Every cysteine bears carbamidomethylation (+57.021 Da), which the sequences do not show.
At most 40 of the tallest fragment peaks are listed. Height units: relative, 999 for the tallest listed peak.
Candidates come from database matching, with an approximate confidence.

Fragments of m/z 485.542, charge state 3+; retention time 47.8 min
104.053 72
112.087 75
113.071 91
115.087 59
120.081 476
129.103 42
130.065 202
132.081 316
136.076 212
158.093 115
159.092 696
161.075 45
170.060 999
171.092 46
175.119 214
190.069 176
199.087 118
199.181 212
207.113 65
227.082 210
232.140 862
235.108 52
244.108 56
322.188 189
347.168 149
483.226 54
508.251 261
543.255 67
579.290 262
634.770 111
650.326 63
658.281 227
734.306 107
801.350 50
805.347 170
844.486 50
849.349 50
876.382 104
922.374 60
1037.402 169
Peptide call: WGMDFAREDDGR (99%)
Formula: C61H87N19O21S
Calculated mass: 1453.6045 Da
Intensity explained: 39%
Neutral mass: 1453.604 Da
Order not fixed by the main ion series: M3-D4, F5-D9
Annotation:
immonium M	104.053
immonium R-NH3	112.087
immonium F	120.081
y(1)-NH3	158.093
immonium W	159.092
y(1)	175.119
y(2)	232.140
b(2)	244.108
y(3)	347.168
y(8)(2+)	483.226
y(11)(2+)	634.770
y(7)-NH3	801.350
Apparently also in the isolation window: DGDRVDFAAGEFR (3+), giving y(2) 322.188, y(4) 508.251, b(5) 543.255, y(5) 579.290, y(6) 650.326, b(6) 658.281, b(7) 805.347, b(8) 876.382

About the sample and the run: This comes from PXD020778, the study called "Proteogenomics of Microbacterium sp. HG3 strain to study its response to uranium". Organism: Microbacterium sp. Sample conditions: strain: HG3. Protease used: trypsin. Analysis was carried out on Q Exactive HF.